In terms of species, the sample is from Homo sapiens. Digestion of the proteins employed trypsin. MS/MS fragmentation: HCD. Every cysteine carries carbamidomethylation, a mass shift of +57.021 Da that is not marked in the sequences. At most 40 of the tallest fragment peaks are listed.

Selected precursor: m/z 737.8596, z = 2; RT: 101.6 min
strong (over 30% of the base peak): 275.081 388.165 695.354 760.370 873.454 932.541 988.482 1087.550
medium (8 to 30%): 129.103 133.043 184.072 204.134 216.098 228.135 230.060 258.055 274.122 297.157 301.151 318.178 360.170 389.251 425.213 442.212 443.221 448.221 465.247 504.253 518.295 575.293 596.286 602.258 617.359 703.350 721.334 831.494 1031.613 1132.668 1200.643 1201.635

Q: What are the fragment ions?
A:
133.04: a1
216.10: TN internal
228.14: NL internal
258.06: b2-NH3
275.08: b2
301.15: QAT internal
360.17: a3
388.17: b3
504.25: y4
575.29: y5
602.26: b5
703.35: y6
760.37: y7
873.45: y8
988.48: y9
1087.55: y10
1200.64: y11

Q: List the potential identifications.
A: {"CNLVDIGQATNNR": "very strong"}

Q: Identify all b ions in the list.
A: b2, b3 and b5.

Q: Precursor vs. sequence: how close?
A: Calculated m/z 737.8570 implies an error of +3.5 ppm.

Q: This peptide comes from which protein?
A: DBF4-type zinc finger-containing protein 2 (ZDBF2, Q9HCK1), residues 162 to 174.